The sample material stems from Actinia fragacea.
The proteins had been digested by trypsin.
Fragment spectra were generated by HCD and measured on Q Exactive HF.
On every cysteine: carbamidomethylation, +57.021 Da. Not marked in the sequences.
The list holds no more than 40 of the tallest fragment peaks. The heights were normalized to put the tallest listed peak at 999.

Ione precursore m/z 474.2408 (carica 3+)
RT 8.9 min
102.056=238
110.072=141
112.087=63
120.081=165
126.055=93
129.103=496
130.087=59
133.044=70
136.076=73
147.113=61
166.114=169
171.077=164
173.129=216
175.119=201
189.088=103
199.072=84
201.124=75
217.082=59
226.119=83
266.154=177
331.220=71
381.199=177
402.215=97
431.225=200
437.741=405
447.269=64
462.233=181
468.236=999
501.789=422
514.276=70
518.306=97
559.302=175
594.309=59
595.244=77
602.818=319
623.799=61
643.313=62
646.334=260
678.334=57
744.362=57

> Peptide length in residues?
12 residues in total.

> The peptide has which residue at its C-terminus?
R, that is, arginine.

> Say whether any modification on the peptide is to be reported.
No, there is none to report.

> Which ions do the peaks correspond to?
precursor-18^3+ = 468.236 | y8^2+ = 501.789 | y7^2+ = 437.741 | y10^2+ = 602.818 | y11^2+ = 646.334 | a1 = 102.056 | y1 = 175.119 | y11^3+ = 431.225 | y6^2+ = 381.199 | y4^2+ = 266.154 | y9^2+ = 559.302 | y2^2+ = 166.114 | a2 = 189.088 | y10^3+ = 402.215 | b2-18 = 199.072 | y2 = 331.220 | y4-17 = 514.276 | immonium R-17 = 112.087 | y5-17 = 643.313 | b11^2+ = 623.799 | y10-17^2+ = 594.309 | b2 = 217.082 | y6-17 = 744.362

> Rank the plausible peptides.
ESSDKLTEAERR [0.99]